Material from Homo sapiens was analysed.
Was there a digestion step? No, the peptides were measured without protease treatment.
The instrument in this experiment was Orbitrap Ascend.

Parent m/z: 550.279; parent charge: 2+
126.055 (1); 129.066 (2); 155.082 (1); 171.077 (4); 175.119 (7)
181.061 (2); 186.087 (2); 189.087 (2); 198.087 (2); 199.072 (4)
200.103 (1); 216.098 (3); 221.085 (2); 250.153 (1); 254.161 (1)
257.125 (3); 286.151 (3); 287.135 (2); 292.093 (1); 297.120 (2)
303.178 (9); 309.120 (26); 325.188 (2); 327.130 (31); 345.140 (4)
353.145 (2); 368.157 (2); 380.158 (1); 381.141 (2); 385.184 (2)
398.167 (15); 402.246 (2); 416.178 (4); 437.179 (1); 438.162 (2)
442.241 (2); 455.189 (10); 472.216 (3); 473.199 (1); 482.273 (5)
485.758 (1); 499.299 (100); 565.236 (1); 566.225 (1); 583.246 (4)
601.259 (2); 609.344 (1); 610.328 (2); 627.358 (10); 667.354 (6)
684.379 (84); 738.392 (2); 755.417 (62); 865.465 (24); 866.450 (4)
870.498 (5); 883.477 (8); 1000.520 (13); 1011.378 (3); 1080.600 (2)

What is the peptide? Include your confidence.
ESQAGQPVQR (confident)

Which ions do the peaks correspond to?
175.12 y1 +R | 303.18 y2 +Q | 402.25 y3 +V | 499.30 y4 +P | 627.36 y5 +Q | 684.38 y6 +G | 755.42 y7 +A | 883.48 y8 +Q | 442.24 y8^2+ | 485.76 y9^2+ +S | 345.14 b3 +ESQ | 416.18 b4 +A | 473.20 b5 +G | 601.26 b6 +Q | 286.15 y2-17 | 482.27 y4-17 | 610.33 y5-17 | 667.35 y6-17 | 738.39 y7-17 | 866.45 y8-17 | 199.07 b2-18 | 327.13 b3-18 | 398.17 b4-18 | 455.19 b5-18 | 583.25 b6-18 | 189.09 a2 | 129.07 int AG | 186.09 int GQ | 198.09 int SQ-18 | 200.10 int QA | 216.10 int SQ | 257.13 int QAG | 287.14 int SQA | 325.19 int QPV | 385.18 int QAGQ